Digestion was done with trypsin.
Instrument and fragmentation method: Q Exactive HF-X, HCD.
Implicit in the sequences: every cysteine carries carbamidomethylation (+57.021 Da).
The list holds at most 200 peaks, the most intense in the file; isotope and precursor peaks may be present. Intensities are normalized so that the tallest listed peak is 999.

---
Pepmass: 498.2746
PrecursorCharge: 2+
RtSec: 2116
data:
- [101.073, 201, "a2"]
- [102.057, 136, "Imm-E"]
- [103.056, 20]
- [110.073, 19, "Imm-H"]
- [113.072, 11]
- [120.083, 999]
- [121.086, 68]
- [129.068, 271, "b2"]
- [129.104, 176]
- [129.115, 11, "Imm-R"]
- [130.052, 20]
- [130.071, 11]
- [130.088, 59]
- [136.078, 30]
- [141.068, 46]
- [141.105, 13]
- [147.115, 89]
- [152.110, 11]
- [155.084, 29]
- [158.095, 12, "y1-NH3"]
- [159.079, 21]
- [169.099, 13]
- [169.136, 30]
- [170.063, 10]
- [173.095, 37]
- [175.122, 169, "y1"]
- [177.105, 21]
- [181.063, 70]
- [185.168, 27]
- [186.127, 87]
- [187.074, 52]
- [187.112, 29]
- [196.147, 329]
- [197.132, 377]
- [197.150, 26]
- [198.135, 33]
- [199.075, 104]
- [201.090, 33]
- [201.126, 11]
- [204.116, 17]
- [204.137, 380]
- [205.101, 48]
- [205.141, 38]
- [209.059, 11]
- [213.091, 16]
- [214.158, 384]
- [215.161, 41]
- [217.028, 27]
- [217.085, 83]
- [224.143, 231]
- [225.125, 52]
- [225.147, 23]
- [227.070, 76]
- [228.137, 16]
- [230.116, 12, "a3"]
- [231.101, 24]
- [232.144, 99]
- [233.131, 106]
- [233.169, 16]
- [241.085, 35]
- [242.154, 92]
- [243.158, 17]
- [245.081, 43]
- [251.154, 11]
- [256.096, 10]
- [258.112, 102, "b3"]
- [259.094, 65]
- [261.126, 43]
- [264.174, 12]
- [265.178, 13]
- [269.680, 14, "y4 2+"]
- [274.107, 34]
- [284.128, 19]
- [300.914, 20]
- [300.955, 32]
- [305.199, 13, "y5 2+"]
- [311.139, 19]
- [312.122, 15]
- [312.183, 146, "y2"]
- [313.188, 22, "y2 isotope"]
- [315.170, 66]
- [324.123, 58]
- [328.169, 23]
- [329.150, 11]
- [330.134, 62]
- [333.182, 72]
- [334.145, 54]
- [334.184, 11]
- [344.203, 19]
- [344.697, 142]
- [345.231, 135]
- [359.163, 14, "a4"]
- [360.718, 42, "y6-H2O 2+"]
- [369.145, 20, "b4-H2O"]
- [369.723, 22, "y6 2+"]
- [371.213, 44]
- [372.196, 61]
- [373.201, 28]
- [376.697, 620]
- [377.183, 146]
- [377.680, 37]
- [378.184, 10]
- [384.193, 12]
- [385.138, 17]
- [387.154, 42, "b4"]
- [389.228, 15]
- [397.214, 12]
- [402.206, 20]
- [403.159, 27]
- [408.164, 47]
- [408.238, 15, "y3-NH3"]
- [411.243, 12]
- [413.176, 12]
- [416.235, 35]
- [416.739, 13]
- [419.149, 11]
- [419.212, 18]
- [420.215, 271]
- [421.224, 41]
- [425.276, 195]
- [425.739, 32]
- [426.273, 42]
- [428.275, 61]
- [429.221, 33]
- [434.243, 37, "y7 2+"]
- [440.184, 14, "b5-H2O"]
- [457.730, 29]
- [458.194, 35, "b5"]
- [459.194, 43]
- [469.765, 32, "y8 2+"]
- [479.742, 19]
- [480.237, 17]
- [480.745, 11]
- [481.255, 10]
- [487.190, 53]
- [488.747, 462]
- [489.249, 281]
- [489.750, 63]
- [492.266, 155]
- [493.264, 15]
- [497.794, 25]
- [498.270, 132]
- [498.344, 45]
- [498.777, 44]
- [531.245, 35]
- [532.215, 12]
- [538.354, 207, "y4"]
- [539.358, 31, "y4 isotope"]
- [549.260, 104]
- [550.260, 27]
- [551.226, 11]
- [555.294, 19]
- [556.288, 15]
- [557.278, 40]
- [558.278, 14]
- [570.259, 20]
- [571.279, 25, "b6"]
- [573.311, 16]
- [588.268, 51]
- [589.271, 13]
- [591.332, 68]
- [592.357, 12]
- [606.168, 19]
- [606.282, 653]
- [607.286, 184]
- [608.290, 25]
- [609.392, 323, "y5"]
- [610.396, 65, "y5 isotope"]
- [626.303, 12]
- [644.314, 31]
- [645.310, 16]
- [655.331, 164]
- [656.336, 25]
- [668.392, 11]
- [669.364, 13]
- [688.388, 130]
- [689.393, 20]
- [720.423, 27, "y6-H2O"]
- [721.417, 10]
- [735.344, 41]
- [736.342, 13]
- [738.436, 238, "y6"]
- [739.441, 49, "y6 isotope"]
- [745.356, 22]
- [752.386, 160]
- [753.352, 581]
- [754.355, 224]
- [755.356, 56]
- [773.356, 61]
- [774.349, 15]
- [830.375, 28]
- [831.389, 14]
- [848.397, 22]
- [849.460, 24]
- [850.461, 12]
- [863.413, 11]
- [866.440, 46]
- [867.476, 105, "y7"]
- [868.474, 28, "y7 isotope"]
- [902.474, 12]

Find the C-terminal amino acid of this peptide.
Arginine (R).

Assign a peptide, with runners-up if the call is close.
GAEEAILHR
ID confidence: 99%

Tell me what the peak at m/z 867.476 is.
The annotation at m/z 867.476 is y7, which stands for the last 7 residues (EEAILHR), charge 1+.